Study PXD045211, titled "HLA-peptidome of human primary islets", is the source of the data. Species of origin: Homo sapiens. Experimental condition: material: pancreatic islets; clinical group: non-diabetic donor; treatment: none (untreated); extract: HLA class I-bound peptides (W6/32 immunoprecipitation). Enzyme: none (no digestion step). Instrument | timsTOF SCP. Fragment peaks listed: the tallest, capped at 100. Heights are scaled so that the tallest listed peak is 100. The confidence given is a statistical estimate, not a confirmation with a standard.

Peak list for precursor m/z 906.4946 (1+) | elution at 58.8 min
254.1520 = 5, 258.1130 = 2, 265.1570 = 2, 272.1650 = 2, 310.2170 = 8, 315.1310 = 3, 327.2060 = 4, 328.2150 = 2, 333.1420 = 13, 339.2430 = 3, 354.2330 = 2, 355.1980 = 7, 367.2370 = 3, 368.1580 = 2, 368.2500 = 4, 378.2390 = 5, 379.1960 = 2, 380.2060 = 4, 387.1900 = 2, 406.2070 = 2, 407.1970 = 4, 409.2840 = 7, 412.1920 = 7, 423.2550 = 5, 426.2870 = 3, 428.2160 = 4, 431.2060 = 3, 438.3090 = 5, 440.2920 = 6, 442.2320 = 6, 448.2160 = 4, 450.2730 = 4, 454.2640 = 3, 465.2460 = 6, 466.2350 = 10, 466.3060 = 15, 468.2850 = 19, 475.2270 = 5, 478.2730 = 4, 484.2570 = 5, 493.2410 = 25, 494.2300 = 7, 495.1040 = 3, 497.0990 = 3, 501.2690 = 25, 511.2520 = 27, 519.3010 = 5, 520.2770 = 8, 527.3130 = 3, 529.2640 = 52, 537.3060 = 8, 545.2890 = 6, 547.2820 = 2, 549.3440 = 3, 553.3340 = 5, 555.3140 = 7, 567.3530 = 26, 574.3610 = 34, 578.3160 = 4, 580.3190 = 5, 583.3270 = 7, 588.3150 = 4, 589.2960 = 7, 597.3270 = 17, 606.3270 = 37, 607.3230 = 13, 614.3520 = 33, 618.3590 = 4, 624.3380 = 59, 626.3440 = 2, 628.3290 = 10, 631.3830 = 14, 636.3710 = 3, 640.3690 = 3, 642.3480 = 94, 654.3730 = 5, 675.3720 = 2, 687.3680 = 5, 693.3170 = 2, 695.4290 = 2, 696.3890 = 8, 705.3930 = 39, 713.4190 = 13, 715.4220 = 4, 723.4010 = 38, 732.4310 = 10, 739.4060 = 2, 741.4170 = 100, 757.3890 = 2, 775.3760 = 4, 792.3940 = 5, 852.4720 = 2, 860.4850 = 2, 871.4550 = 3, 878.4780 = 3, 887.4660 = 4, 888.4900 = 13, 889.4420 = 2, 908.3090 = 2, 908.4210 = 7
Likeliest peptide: SSTGPVLVF (secure, 99%)
Formula: C42H67N9O13 | Monoisotopic mass: 905.4858 Da | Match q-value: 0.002 | Neutral mass: 905.487 Da | Order not fixed by the main ion series: P5-V6
Fragment annotation:
mz,ion
254.1520,int GPV
265.1570,y2+
310.2170,int PVL
315.1310,b4-H2O+
333.1420,b4+
355.1980,int TGPV
367.2370,int GPVL
378.2390,y3+
409.2840,int PVLV
501.2690,a6+
511.2520,b6-H2O+
529.2640,b6+
574.3610,y5+
614.3520,a7+
624.3380,b7-H2O+
631.3830,y6+
642.3480,b7+
713.4190,a8+
723.4010,b8-H2O+
732.4310,y7+
741.4170,b8+
888.4900,p-H2O+